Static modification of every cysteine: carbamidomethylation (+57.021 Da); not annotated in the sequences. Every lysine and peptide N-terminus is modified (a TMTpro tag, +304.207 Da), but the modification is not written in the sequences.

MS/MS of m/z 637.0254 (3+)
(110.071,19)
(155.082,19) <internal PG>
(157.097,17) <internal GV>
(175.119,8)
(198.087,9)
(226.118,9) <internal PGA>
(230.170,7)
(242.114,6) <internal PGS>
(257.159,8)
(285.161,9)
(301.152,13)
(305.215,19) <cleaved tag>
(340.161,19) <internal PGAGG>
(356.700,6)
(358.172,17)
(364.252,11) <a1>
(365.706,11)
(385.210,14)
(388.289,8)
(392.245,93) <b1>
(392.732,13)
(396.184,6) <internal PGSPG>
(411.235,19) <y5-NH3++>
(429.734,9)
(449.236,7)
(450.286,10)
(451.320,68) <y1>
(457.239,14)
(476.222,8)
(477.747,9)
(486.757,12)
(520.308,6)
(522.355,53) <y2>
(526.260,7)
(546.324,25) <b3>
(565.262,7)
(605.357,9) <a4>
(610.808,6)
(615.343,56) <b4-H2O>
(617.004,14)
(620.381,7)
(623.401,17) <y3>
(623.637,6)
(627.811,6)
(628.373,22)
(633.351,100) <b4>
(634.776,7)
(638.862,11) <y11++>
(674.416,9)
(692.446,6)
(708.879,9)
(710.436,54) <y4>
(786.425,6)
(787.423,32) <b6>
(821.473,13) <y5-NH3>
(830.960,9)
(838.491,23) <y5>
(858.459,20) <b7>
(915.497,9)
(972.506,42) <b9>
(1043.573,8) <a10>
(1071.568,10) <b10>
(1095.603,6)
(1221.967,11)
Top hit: SPGSPGAGGVQSTAK
Probability correct: 99%
Mass error: -0.9 ppm | Matched intensity: 68% | Protein's organism: Homo sapiens | Observed mass: 1908.054 Da | Residues whose order the peaks leave open: P2-G3, P5-G6

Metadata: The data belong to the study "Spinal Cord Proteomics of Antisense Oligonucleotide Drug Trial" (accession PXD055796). Sample source (organism): Homo sapiens. Sample conditions: run type: fraction series; material: spinal cord tissue; extract: high-pH reversed-phase peptide fraction; fraction: 86. Peptides were generated by digestion with trypsin. Instrument: Orbitrap Astral (fragmentation by HCD).